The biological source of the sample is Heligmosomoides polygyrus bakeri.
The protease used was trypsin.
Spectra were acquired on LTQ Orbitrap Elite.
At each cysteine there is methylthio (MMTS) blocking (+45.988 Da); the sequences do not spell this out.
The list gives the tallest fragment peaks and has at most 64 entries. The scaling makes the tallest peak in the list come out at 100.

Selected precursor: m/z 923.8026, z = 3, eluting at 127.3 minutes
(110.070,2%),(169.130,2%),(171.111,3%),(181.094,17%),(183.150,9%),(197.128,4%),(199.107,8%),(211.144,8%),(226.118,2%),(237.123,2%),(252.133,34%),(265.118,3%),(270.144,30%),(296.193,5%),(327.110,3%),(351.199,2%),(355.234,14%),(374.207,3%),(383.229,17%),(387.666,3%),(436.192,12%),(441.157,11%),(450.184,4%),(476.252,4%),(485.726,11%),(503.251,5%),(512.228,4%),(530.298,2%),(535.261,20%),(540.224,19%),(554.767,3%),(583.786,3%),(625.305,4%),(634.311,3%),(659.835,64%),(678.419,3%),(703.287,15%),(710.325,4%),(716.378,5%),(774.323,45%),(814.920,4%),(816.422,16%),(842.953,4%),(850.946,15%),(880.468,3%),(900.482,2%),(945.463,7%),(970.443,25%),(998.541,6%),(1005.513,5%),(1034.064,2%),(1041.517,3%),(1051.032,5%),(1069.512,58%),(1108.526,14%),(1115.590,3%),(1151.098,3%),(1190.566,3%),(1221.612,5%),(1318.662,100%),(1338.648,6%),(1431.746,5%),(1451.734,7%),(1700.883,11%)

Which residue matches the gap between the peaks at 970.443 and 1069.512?
The gap is 99.069, which matches valine (V), residue mass 99.068.

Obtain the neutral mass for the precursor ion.
2768.386 Da, calculated as (m/z − 1.00728) × 3.

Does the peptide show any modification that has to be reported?
Yep: acetylation on the N-terminus and oxidation on M1.

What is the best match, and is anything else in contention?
{"(+42.01)-M(+15.99)HNVYAPVVPTAIPIYEPLRPGCK": "secure, 99%"}

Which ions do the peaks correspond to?
110.070 -> imm H; 171.111 -> PT-CO internal; 183.150 -> IP-CO internal; 197.128 -> PV internal; 199.107 -> PT internal; 211.144 -> IP internal; 252.133 -> PTA-H2O internal; 270.144 -> PTA internal; 327.110 -> b2; 374.207 -> PIY internal; 383.229 -> PTAI internal; 387.666 -> b6(2+); 436.192 -> b7(2+); 441.157 -> b3; 450.184 -> y4; 485.726 -> b8(2+); 503.251 -> PIYE internal; 512.228 -> a4; 535.261 -> b9(2+); 540.224 -> b4; 554.767 -> y9(2+); 583.786 -> b10(2+); 625.305 -> b11-H2O(2+); 634.311 -> b11(2+); 659.835 -> y11(2+); 703.287 -> b5; 710.325 -> b6-CH4SO; 716.378 -> y12(2+); 774.323 -> b6; 816.422 -> y7; 850.946 -> y15(2+); 900.482 -> y16(2+); 945.463 -> y8; 970.443 -> b8; 998.541 -> y18(2+); 1005.513 -> b9-CH4SO; 1034.064 -> y19(2+); 1041.517 -> a9; 1069.512 -> b9; 1108.526 -> y9; 1115.590 -> y20(2+); 1221.612 -> y10; 1318.662 -> y11; 1338.648 -> b12; 1431.746 -> y12; 1451.734 -> b13; 1700.883 -> y15